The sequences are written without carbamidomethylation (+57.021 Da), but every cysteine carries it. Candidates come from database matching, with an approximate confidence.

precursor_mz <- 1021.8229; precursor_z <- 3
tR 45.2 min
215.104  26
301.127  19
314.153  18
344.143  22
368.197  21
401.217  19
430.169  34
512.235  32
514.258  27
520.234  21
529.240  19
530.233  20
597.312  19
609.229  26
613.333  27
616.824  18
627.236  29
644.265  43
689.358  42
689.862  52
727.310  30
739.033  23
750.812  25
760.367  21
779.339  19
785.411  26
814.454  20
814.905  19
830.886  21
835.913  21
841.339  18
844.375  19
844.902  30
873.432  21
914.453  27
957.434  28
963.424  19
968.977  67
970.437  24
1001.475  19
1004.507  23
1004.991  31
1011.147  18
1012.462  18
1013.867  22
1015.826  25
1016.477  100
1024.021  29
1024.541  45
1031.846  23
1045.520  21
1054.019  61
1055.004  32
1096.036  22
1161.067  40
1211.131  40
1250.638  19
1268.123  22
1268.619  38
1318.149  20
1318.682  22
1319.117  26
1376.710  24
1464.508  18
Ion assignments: 613.333: y5, 785.411: y7, 914.453: y8, 1376.710: y12, 968.977: y17²⁺, 1004.507: y18²⁺, 1054.019: y19²⁺, 1161.067: y21²⁺, 1268.123: y23²⁺, 301.127: b2, 430.169: b3, 529.240: b4, 644.265: b5, 957.434: b8, 1045.520: y19-NH3²⁺, 627.236: b5-NH3, 841.339: b7-NH3, 1015.826: parent-H2O³⁺, 344.143: internal EVD, 1268.619: y23²⁺ M+1
Best hit: WNEVDVDVVAECTGIFTTIETASEHLK
Match confidence: 90%
Theoretical neutral mass: 3062.4543 Da
Share of listed intensity explained: 35%
Source protein: Glyceraldehyde-3-phosphate dehydrogenase (gapA, A0A1G5HCQ8)
Location: 86-112
Observed mass: 3062.447 Da
Order not fixed by the main ion series: W1-N2, D7-V8, E11-I15, F16-I19, T21-A22, S23-K27

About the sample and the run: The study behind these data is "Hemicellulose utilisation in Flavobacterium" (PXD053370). The biological material was derived from Flavobacterium sp. F52. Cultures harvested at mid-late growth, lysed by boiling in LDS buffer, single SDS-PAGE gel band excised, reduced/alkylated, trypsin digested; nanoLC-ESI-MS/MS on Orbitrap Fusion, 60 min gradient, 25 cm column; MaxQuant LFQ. Conditions of this sample: strain: DSM2064 (UW101); material: whole cells; medium: minimal A medium with xyloglucan. Digestion was done with trypsin. Spectra from Orbitrap Fusion.